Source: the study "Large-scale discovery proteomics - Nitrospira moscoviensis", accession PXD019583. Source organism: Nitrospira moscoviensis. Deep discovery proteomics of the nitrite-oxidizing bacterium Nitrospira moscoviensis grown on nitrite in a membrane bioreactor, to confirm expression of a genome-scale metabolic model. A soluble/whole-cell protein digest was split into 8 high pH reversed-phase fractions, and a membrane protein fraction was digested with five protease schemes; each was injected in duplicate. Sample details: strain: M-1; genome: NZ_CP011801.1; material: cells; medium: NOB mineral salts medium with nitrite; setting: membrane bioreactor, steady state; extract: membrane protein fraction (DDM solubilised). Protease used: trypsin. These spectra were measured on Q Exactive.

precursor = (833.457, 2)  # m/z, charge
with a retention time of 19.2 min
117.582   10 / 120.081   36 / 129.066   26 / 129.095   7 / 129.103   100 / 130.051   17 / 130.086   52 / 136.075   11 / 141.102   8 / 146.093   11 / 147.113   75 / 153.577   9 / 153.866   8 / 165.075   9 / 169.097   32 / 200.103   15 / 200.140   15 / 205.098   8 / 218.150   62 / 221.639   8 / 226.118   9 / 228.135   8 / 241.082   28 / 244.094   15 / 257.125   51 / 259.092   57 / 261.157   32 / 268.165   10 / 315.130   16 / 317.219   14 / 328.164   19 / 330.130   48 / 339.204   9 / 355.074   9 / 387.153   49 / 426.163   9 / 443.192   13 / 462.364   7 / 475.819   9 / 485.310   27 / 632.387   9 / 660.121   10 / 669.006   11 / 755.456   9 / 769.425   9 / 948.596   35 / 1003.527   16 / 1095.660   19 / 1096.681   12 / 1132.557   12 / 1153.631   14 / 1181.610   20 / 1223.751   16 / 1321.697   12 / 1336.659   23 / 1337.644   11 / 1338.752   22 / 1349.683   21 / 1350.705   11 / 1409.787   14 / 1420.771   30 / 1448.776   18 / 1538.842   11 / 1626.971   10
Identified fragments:
ion	m/z
y1 +K	147.113
y2 +A	218.150
y3 +V	317.219
y5 +PA	485.310
y9	948.596
y10 +F	1095.660
y12 +DQ	1338.752
y13 +A	1409.787
y14(2+) +Q	769.425
b2 +GA	129.066
b3 +Q	257.125
b4 +A	328.164
b5 +D	443.192
b11	1181.610
b13 +PA	1349.683
b14 +V	1448.776
y1-H2O	129.103
y1-NH3	130.086
y2-H2O	200.140
b5-NH3	426.163
a13	1321.697
a14	1420.771
internal-PA-CO	141.102
internal-PA	169.097
internal-AQ	200.103
internal-DQ	244.094
internal-PAV	268.165
internal-QAD	315.130
internal-PAVA	339.204
internal-PRPLPA	632.387
Imm-F	120.081
Candidates:
* GAQADQFPRPLPAVAK	very high
Elemental formula: C75H120N22O21
Monoisotopic mass: 1664.8998 Da
Intensity explained: 61%
Backbone bonds with an ion: 10 of 15
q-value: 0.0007
Source protein: Lipoprotein (NITMOv2_3711, A0A0K2GGL1)
Residues whose order the peaks leave open: G1-A2, P8-L11, P12-A13